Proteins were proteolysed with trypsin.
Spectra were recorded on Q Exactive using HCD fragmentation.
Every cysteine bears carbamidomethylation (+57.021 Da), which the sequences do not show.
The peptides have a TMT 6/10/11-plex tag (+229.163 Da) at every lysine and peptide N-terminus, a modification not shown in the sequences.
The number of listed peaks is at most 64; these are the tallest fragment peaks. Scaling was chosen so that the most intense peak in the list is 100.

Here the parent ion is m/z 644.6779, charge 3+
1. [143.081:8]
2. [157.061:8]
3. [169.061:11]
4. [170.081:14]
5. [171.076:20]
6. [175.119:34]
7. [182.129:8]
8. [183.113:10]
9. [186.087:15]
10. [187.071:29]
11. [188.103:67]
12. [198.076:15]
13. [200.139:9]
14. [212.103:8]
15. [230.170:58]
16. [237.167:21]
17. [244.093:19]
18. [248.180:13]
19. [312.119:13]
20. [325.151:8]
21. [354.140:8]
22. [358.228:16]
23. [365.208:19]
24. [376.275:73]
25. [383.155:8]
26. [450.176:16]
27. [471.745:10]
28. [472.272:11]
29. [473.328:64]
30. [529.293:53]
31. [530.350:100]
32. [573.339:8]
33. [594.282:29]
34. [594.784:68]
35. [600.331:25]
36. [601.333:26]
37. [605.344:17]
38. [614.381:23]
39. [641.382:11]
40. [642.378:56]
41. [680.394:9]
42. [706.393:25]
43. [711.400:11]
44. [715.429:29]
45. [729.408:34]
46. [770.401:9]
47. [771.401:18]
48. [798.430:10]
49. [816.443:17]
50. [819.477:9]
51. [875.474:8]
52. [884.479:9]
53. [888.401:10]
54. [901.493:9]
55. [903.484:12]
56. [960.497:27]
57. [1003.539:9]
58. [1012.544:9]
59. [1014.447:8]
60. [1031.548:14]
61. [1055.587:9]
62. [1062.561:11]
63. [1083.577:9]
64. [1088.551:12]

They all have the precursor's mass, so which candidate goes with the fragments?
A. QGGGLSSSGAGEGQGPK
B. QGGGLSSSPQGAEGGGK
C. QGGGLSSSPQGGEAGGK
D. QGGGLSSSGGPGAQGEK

QGGGLSSSGAGEGQGPK, option A.

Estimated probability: 99%
Fragment annotation: 376.275 -> y1; 473.328 -> y2; 237.167 -> y2^2; 530.350 -> y3; 715.429 -> y5; 901.493 -> y7; 358.228 -> b1; 472.272 -> b3; 529.293 -> b4; 642.378 -> b5; 729.408 -> b6; 816.443 -> b7; 960.497 -> b9; 1088.551 -> b11; 641.382 -> y4-NH3; 711.400 -> b6-H2O; 798.430 -> b7-H2O; 614.381 -> a5; 169.061 -> internal-GE-H2O; 186.087 -> internal-GQ; 187.071 -> internal-GE; 244.093 -> internal-GEG; 230.170 -> cleaved tag